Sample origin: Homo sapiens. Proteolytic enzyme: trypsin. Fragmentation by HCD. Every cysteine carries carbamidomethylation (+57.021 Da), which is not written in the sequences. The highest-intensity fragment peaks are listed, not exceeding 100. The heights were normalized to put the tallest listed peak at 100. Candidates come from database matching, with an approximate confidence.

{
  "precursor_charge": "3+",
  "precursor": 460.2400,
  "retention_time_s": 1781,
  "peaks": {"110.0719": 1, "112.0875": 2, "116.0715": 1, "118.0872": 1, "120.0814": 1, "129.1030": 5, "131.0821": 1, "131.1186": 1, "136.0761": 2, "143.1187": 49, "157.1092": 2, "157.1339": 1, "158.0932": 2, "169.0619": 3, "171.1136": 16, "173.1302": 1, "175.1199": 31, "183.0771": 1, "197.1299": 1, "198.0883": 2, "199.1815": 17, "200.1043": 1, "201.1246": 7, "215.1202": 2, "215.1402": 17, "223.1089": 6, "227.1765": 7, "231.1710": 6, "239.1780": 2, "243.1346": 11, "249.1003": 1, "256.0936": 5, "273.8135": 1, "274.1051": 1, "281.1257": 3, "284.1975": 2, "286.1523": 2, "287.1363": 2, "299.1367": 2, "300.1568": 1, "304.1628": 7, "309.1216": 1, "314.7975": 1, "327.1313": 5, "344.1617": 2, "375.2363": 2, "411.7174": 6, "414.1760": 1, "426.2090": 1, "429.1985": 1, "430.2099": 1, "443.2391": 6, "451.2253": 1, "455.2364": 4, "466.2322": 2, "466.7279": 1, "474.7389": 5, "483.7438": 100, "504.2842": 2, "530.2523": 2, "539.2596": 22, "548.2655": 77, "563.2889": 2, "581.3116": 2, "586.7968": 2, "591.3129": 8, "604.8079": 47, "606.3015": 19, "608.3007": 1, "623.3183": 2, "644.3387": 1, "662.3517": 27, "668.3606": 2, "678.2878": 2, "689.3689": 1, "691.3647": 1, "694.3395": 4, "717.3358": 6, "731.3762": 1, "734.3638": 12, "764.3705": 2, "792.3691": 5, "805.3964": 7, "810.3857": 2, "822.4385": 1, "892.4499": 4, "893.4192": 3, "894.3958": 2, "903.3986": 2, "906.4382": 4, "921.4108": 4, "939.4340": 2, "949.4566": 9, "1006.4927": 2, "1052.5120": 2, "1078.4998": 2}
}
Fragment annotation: immonium R-NH3 at 112.0875, immonium Y at 136.0761, a2 at 143.1187, y1-H2O at 157.1092, y1-NH3 at 158.0932, b2 at 171.1136, y1 at 175.1199, internal LI-CO at 199.1815, internal AQ at 200.1043, internal IE-CO at 215.1402, internal LI at 227.1765, internal IE at 243.1346, internal EGS-H2O at 256.0936, internal EGS at 274.1051, b3 at 284.1975, y2-H2O at 286.1523, y2-NH3 at 287.1363, internal IEG at 300.1568, y2 at 304.1628, y6 2+ at 411.7174, y3-NH3 at 443.2391, y7 2+ at 455.2364, y8-H2O 2+ at 474.7389, y8 2+ at 483.7438, y9-H2O 2+ at 539.2596, y9 2+ at 548.2655, y10 2+ at 604.8079, y4-NH3 at 606.3015, y5-NH3 at 734.3638, y6-NH3 at 805.3964, y8-NH3 at 949.4566, y9-NH3 at 1078.4998
Peptide call: GLIEGSAQYRER (confidence 90%)
Calculated monoisotopic mass: 1377.7001 Da | Precursor mass error: -1.4 ppm | Protein match: Protein ecdysoneless homolog (ECD, O95905) | Protein positions: 348-359 | Observed mass: 1377.698 Da | Residues whose order the peaks leave open: G1-L2, A7-R10